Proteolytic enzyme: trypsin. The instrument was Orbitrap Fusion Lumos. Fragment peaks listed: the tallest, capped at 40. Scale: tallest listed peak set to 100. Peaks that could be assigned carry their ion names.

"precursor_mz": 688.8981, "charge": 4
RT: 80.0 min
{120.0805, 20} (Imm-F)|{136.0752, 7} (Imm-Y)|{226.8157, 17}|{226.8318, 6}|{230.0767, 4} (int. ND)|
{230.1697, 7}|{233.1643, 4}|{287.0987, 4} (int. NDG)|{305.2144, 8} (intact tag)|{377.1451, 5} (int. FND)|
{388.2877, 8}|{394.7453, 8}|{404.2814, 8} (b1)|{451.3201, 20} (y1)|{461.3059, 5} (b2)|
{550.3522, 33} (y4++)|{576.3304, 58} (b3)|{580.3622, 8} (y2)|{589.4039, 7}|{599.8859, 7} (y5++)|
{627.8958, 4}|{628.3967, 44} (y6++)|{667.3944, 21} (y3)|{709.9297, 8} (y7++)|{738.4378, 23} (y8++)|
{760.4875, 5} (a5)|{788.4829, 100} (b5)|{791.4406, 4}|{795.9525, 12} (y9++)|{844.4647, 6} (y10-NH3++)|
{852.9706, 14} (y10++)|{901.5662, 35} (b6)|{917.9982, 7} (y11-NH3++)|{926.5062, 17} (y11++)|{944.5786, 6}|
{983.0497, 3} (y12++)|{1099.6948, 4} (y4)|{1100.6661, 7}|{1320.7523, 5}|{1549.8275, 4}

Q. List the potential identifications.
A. [+304.2071]-VGDIVIFNDGYGVK[+304.2071]SEK[+304.2071]
ID confidence: very strong, 99%

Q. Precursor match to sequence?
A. The deviation from the calculated m/z of 688.8980 is +0.2 ppm.

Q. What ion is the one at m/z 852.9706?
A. m/z 852.9706 is due to y10++, that is, the last 10 residues (NDGYGVKSEK), charge 2+.

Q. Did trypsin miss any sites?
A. Yes, 1: after K14.

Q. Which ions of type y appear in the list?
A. y1, y2, y3, y4, y5, y6, y7, y8, y9, y10, y11 and y12.